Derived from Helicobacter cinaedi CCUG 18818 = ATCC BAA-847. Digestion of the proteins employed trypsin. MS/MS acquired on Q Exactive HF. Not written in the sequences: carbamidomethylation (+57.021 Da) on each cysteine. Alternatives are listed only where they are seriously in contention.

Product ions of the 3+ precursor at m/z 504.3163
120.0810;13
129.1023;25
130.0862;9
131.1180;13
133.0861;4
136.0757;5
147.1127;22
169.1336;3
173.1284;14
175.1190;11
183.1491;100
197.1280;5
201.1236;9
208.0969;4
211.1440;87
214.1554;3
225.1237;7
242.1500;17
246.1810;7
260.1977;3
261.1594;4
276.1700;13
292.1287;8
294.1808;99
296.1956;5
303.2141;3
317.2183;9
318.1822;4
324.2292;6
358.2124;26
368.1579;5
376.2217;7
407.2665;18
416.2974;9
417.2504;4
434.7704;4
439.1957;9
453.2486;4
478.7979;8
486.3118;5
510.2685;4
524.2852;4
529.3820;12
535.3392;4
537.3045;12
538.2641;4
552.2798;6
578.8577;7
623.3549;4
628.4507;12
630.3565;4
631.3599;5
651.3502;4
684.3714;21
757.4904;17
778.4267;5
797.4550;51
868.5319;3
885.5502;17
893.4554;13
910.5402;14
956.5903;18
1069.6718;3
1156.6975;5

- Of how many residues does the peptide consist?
  The peptide is 13 residues long.

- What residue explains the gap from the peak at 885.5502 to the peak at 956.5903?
  The separation is 71.0401, consistent with alanine (A) at residue mass 71.0371.

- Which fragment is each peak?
  y8: 956.59
y7: 885.55
b2: 242.15
y6: 757.49
y4: 529.38
y5: 628.45
y1: 175.12
y3: 416.30
y8^2: 478.80
b2-NH3: 225.12
y10^2: 578.86
y10: 1156.70
y7-NH3^2: 434.77
y9^2: 535.34
y2: 303.21
y7-NH3: 868.53
a2: 214.16
y9: 1069.67

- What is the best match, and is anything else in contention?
  LQLSLAQEVILKR, 0.99

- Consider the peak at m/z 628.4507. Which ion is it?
  m/z 628.4507 corresponds to y5, i.e. the last 5 residues (VILKR), charge 1+.

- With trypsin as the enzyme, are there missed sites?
  The count is 1, after K12.

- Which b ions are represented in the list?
  b2.

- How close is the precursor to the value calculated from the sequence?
  Theory gives m/z 504.3154; the error is then +1.9 ppm.